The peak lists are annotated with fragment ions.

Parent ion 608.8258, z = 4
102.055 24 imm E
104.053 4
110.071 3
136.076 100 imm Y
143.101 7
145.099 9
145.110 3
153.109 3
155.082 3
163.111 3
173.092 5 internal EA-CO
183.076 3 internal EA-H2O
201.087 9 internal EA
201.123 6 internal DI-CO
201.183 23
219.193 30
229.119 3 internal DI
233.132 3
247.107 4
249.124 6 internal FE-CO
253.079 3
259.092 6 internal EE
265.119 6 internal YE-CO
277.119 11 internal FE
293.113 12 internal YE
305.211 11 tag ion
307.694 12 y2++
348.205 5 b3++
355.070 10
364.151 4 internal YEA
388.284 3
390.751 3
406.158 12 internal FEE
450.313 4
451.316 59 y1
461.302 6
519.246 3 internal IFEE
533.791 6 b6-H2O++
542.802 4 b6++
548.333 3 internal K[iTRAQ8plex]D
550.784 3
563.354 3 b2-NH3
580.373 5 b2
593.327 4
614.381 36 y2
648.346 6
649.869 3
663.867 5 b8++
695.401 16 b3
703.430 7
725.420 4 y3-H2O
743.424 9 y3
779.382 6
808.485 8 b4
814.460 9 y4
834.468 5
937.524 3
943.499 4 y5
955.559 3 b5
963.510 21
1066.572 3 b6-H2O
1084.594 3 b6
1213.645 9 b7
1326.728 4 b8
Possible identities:
* FK[iTRAQ8plex]DIFEEIYEAEYK[iTRAQ8plex], probability 99%
Mods: an iTRAQ 8-plex tag on K2 and an iTRAQ 8-plex tag on K14
Elemental formula: C101[13C]14H170N22[15N]2O33
Share of listed intensity explained: 71%
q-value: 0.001
Residues whose order the peaks leave open: F1-K2

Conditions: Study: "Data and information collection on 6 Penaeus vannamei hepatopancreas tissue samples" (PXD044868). Sample origin: Penaeus vannamei. Sample conditions: material: hepatopancreas; treatment: white spot syndrome virus infection; time: 12 h post infection. Protease: trypsin. The mass spectrometer was Q Exactive HF.